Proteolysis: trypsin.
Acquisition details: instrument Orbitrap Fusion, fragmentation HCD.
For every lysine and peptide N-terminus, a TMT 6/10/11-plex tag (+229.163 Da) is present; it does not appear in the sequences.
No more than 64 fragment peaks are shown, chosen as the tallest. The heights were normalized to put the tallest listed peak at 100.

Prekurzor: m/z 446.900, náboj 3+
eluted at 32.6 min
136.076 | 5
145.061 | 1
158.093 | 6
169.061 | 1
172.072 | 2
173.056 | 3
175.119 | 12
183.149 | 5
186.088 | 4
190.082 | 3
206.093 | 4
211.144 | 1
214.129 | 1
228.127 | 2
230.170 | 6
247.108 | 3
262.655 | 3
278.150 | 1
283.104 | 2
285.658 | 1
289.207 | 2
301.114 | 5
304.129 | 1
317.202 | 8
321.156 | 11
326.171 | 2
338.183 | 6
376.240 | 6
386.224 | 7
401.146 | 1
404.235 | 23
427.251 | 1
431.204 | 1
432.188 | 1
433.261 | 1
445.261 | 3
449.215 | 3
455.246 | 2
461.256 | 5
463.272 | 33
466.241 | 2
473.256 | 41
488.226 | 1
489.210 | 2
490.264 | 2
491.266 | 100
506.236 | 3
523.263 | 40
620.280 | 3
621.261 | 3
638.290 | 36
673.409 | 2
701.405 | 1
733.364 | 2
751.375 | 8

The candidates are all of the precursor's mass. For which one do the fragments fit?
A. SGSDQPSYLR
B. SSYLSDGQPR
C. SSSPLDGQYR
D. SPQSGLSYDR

C, peptide SSSPLDGQYR. Per candidate, the matched b and y ions number 3 for A, 3 for B, 10 for C and 2 for D.

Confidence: firm, 99%
Explained peaks:
m/z 136.076: immonium Y
m/z 145.061: internal-DG-CO
m/z 158.093: y1-NH3
m/z 173.056: internal-DG
m/z 175.119: y1
m/z 183.149: internal-PL-CO
m/z 186.088: internal-GQ
m/z 211.144: internal-PL
m/z 230.170: intact tag
m/z 289.207: a1
m/z 301.114: internal-DGQ
m/z 317.202: b1
m/z 321.156: y2-NH3
m/z 326.171: internal-PLD
m/z 338.183: y2
m/z 376.240: a2
m/z 386.224: b2-H2O
m/z 404.235: b2
m/z 449.215: y3-NH3
m/z 463.272: a3
m/z 466.241: y3
m/z 473.256: b3-H2O
m/z 491.266: b3
m/z 506.236: y4-NH3
m/z 523.263: y4
m/z 620.280: y5-H2O
m/z 621.261: y5-NH3
m/z 638.290: y5
m/z 673.409: a5
m/z 701.405: b5
m/z 733.364: y6-H2O
m/z 751.375: y6